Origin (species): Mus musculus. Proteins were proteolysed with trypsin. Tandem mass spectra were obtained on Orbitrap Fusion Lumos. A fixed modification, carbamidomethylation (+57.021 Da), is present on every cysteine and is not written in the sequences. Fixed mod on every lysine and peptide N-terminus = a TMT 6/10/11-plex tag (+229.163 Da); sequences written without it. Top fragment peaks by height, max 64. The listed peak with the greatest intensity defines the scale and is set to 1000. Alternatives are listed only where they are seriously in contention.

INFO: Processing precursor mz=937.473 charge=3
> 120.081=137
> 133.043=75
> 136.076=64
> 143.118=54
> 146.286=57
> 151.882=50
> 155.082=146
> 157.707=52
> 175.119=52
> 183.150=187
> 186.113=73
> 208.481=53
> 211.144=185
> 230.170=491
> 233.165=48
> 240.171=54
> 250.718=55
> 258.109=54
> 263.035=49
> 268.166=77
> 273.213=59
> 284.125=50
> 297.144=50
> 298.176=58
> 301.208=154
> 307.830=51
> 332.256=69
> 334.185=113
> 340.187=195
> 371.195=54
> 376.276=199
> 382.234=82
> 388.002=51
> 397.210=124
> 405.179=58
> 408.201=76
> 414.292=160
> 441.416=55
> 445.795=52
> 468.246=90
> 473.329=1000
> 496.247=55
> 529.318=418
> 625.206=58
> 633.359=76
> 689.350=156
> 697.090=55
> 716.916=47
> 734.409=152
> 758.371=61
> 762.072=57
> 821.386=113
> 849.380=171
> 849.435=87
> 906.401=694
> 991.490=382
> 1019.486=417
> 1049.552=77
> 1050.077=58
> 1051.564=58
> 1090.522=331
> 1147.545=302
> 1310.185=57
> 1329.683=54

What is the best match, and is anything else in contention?
ALDCCGIAGPLEQFISDTCPK, high

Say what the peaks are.
473.33 [y2], 906.40 [b6], 230.17 [cleaved tag], 529.32 [b3], 1019.49 [b7], 991.49 [a7], 1090.52 [b8], 1147.55 [b9], 376.28 [y1], 340.19 [int(PLE)], 183.15 [int(PL-CO)], 211.14 [int(PL)], 849.38 [b5], 414.29 [b2], 689.35 [b4], 301.21 [b1], 734.41 [y4], 155.08 [int(GP)], 120.08 [immonium F], 397.21 [int(GPLE)], 821.39 [a5], 468.25 [int(PLEQ)], 849.44 [y5], 268.17 [int(GPL)], 1049.55 [y7], 633.36 [y3], 133.04 [immonium C(cam)], 273.21 [a1], 405.18 [int(EQF)], 371.20 [int(LEQ)], 258.11 [int(EQ)]

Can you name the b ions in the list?
b1, b2, b3, b4, b5, b6, b7, b8 and b9.

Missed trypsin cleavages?
No, none.